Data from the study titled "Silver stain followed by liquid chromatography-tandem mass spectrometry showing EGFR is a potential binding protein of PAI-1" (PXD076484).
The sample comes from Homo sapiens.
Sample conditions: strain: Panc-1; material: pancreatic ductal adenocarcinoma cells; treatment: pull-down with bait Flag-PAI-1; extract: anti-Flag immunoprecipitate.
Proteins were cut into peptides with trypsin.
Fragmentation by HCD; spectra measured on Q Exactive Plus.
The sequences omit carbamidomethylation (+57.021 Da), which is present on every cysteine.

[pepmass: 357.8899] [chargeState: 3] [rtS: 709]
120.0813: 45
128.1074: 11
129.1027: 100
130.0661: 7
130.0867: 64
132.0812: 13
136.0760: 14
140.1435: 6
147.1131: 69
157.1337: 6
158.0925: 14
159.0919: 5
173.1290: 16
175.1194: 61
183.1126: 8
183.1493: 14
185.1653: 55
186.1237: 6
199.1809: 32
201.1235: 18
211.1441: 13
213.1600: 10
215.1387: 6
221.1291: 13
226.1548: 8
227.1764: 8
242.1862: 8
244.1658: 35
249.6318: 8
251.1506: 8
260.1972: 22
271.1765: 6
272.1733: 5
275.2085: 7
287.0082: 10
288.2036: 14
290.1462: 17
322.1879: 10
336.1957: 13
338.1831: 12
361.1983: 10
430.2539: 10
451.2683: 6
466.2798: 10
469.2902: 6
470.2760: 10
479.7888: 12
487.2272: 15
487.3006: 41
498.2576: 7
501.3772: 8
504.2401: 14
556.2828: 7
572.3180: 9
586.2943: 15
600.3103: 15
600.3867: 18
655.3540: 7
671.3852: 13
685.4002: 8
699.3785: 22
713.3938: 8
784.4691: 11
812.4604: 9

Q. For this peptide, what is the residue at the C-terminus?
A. It is lysine (K).

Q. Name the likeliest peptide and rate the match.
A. LVDRNTLLK
Match probability: 99%
Other contenders: -

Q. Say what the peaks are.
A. 147.1131 -> y1; 260.1972 -> y2; 430.2539 -> y7^2; 479.7888 -> y8^2; 213.1600 -> b2; 699.3785 -> b6; 812.4604 -> b7; 129.1027 -> y1-H2O; 130.0867 -> y1-NH3; 242.1862 -> y2-H2O; 466.2798 -> b4-H2O; 185.1653 -> a2; 671.3852 -> a6; 784.4691 -> a7; 487.2272 -> internal-DRNT

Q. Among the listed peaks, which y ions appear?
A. y1, y2, y7 and y8.

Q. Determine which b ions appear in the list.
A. b2, b6 and b7.

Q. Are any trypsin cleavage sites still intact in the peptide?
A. The enzyme failed to cut after R4, giving a count of 1.

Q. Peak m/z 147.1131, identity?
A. The ion observed at m/z 147.1131 is y1. It represents the last residue (K), charge 1+.